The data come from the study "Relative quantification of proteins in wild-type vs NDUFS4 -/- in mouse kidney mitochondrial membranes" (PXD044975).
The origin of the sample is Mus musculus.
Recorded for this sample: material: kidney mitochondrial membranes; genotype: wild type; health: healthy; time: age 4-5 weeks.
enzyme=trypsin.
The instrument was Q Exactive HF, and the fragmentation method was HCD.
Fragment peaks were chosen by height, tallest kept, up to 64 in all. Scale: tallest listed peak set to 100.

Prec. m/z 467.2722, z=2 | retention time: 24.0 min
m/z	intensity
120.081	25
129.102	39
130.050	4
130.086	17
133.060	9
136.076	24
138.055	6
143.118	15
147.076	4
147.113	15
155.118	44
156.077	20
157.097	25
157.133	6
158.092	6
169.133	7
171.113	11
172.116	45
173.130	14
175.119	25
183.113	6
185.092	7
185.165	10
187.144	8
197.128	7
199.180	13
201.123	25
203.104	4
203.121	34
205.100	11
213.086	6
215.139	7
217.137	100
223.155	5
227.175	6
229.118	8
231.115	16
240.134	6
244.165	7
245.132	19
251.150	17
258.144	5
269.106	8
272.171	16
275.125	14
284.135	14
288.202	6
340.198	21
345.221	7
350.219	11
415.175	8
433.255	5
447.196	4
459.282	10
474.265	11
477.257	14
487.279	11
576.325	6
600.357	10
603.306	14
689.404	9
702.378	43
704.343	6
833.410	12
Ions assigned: 340.198 is y3, 477.257 is y4, 576.325 is y5, 689.404 is y6, 245.132 is b2, 217.137 is a2
Candidate: MILVHHLA, 0.65